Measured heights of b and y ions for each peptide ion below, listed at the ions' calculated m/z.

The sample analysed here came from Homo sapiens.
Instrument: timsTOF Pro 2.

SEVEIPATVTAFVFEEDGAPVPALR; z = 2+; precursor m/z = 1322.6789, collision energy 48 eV
- 316.150 [22] = b3
- 445.193 [32] = b4
- 456.293 [32] = y4
- 555.361 [12] = y5
- 558.277 [100] = b5
- 652.414 [46] = y6
- 655.330 [22] = b6
- 726.367 [14] = b7
- 780.473 [25] = y8
- 827.415 [13] = b8
- 895.500 [20] = y9
- 926.483 [12] = b9
- 1024.542 [17] = y10
- 1027.531 [14] = b10
- 1098.568 [25] = b11
- 1153.585 [20] = y11
- 1245.636 [16] = b12
- 1300.653 [28] = y12
- 1344.705 [20] = b13
- 1491.773 [13] = b14

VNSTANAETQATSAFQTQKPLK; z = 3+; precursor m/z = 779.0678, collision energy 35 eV
- 301.151 [34] = b3
- 357.250 [44] = y3
- 473.235 [31] = b5
- 485.345 [28] = y4
- 495.293 [36] = y8^2
- 587.278 [39] = b6
- 613.403 [31] = y5
- 624.851 [62] = y11^2
- 660.370 [59] = y12^2
- 714.451 [23] = y6
- 724.399 [24] = y13^2
- 774.923 [57] = y14^2
- 787.358 [17] = b8
- 839.444 [33] = y15^2
- 842.509 [22] = y7
- 874.963 [71] = y16^2
- 931.984 [47] = y17^2
- 967.503 [100] = y18^2
- 989.578 [29] = y8
- 1016.464 [14] = b10
- 1018.026 [37] = y19^2
- 1060.615 [36] = y9
- 1061.542 [83] = y20^2
- 1087.501 [36] = b11
- 1118.564 [54] = y21^2
- 1147.647 [36] = y10
- 1319.732 [7] = y12
- 1346.618 [35] = b14

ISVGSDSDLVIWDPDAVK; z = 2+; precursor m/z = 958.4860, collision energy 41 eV
- 529.298 [100] = y5
- 644.325 [36] = y6
- 646.304 [11] = b7
- 761.331 [39] = b8
- 830.404 [80] = y7
- 874.415 [62] = b9
- 943.488 [74] = y8
- 973.484 [24] = b10
- 1042.557 [52] = y9
- 1086.568 [29] = b11
- 1270.668 [10] = y11
- 1272.647 [21] = b12

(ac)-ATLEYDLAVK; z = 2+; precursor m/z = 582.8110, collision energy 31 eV
- 328.187 [44] = b3
- 457.229 [43] = b4
- 708.393 [100] = y6
- 735.320 [49] = b6
- 837.435 [50] = y7
- 848.404 [42] = b7
- 919.441 [16] = b8
- 1051.567 [7] = y9

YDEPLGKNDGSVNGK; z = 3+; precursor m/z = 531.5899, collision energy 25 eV
- 279.098 [54] = b2
- 408.140 [41] = b3
- 488.246 [67] = y10^2
- 504.278 [72] = y5
- 544.788 [54] = y11^2
- 561.299 [44] = y6
- 593.315 [87] = y12^2
- 618.277 [39] = b5
- 657.836 [100] = y13^2
- 676.326 [39] = y7
- 715.350 [63] = y14^2
- 790.369 [42] = y8

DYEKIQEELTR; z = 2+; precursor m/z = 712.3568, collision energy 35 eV
- 276.167 [13] = y2
- 279.098 [21] = b2
- 389.251 [29] = y3
- 408.140 [26] = b3
- 518.293 [44] = y4
- 536.235 [39] = b4
- 647.336 [26] = y5
- 649.319 [34] = b5
- 775.394 [87] = y6
- 777.378 [28] = b6
- 888.479 [100] = y7
- 906.420 [10] = b7
- 1016.573 [35] = y8
- 1035.463 [13] = b8
- 1145.616 [19] = y9
- 1148.547 [15] = b9

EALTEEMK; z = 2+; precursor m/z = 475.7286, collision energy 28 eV
- 278.153 [51] = y2
- 407.196 [31] = y3
- 536.238 [75] = y4
- 544.261 [18] = b5
- 637.286 [100] = y5
- 750.370 [21] = y6
- 821.407 [13] = y7

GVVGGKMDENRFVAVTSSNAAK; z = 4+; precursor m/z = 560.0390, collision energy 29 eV
- 403.230 [17] = y4
- 490.262 [31] = y5
- 498.303 [34] = b6
- 572.282 [71] = b11^2
- 577.294 [18] = y6
- 645.817 [41] = b12^2
- 678.342 [100] = y7
- 682.868 [38] = y13^2
- 695.351 [29] = b13^2
- 730.869 [70] = b14^2
- 747.389 [34] = y14^2
- 777.410 [50] = y8
- 780.404 [64] = b15^2
- 804.902 [21] = y15^2
- 830.927 [14] = b16^2
- 848.447 [42] = y9
- 870.423 [7] = y16^2
- 874.443 [35] = b17^2
- 947.516 [29] = y10
- 991.492 [38] = y19^2

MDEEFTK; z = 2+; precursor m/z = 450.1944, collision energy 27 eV
- 247.075 [12] = b2
- 248.160 [10] = y2
- 376.117 [25] = b3
- 395.229 [10] = y3
- 524.271 [12] = y4
- 653.314 [34] = y5
- 753.276 [4] = b6
- 768.341 [100] = y6

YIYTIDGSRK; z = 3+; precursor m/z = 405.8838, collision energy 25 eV
- 277.155 [27] = b2
- 303.214 [31] = y2
- 338.193 [42] = y6^2
- 388.717 [57] = y7^2
- 440.218 [21] = b3
- 447.267 [85] = y4
- 470.248 [100] = y8^2
- 526.790 [36] = y9^2
- 562.294 [77] = y5
- 675.378 [89] = y6
- 769.377 [22] = b6
- 776.426 [67] = y7
- 939.489 [22] = y8

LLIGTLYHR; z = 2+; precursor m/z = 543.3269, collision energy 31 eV
- 227.175 [6] = b2
- 312.178 [9] = y2
- 340.259 [8] = b3
- 397.281 [11] = b4
- 475.241 [18] = y3
- 498.329 [3] = b5
- 588.325 [10] = y4
- 611.413 [8] = b6
- 689.373 [27] = y5
- 746.394 [100] = y6
- 774.476 [1] = b7
- 859.478 [35] = y7
- 911.535 [7] = b8
- 972.562 [17] = y8